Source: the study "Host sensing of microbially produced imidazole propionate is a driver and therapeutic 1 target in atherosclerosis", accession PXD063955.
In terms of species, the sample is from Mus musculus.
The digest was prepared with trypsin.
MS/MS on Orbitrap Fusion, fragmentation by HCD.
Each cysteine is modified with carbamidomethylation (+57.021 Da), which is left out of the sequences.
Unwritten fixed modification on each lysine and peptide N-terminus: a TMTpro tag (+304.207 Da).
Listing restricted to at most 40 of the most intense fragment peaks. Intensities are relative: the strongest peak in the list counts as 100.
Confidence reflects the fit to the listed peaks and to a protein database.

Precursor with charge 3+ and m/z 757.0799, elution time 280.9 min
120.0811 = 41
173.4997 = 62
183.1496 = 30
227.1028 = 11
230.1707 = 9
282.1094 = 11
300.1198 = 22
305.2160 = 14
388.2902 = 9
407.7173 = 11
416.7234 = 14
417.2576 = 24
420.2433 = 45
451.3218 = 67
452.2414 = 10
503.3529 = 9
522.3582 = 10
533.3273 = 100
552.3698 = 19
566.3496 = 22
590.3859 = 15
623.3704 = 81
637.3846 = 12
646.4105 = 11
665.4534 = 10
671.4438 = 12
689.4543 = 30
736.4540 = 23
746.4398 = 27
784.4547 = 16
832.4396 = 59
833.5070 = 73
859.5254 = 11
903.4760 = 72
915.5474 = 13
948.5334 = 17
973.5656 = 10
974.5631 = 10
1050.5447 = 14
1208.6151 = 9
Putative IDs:
1. DIPSDAFTGLDPLGDK | 99%
Matched intensity: 65% | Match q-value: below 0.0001 | Source protein: Disabled homolog 2 (Dab2, P98078) | Taxon: Mus musculus | Order taken from the database: P3-D5, T8-G9
Annotation: 533.33 b2+, 623.37 y3+, 833.51 y5+, 903.48 b6+, 451.32 y1+, 832.44 b5+, 420.24 b1+, 120.08 immonium F, 417.26 y5++, 736.45 y4+, 566.35 y2+, 300.12 int PSD, 948.53 y6+, 1050.54 b7+, 305.22 whole tag, 282.11 int PSD-H2O, 1208.62 b9+